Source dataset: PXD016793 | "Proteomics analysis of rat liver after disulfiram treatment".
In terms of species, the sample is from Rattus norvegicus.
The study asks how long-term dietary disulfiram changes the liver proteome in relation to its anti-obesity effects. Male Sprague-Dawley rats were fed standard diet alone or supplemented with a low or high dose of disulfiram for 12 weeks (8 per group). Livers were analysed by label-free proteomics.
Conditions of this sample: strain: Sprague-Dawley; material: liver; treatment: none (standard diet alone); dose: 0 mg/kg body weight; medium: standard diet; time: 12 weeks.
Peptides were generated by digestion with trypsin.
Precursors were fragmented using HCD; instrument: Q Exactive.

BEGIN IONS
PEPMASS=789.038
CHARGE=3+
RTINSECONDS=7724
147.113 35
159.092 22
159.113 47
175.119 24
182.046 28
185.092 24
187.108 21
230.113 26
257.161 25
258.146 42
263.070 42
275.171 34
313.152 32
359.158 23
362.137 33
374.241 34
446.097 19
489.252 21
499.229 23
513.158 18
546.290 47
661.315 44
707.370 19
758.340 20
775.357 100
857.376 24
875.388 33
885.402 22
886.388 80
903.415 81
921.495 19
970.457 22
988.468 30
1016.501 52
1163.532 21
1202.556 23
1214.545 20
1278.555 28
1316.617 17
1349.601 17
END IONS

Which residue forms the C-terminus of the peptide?
It is lysine (K).

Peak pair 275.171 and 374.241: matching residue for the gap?
The distance between the peaks is 99.070, which fits the residue mass of valine (V), 99.068.

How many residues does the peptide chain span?
Residue count: 21.

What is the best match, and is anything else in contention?
1. AGTTWTQEIVDM[+15.9949]IQNDGDVQK, secure

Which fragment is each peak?
| m/z | ion |
|---|---|
| 147.113 | y1 |
| 159.092 | W immonium |
| 230.113 | b3 |
| 257.161 | y2-H2O |
| 258.146 | y2-NH3 |
| 263.070 | internal-DM[+15.9949] |
| 275.171 | y2 |
| 313.152 | b4-H2O |
| 359.158 | internal-TQE |
| 362.137 | internal-VDM[+15.9949] |
| 374.241 | y3 |
| 499.229 | b5-H2O |
| 546.290 | y5 |
| 661.315 | y6 |
| 775.357 | y7 |
| 857.376 | b8-H2O |
| 875.388 | b8 |
| 885.402 | y8-H2O |
| 886.388 | y8-NH3 |
| 903.415 | y8 |
| 970.457 | b9-H2O |
| 988.468 | b9 |
| 1016.501 | y9 |
| 1163.532 | y10 |
| 1202.556 | b11 |
| 1278.555 | y11 |
| 1349.601 | b12 |

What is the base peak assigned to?
Peak at m/z 775.357, assigned y7: the last 7 residues (NDGDVQK), charge 1+.

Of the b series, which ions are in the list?
b3, b8, b9, b11 and b12.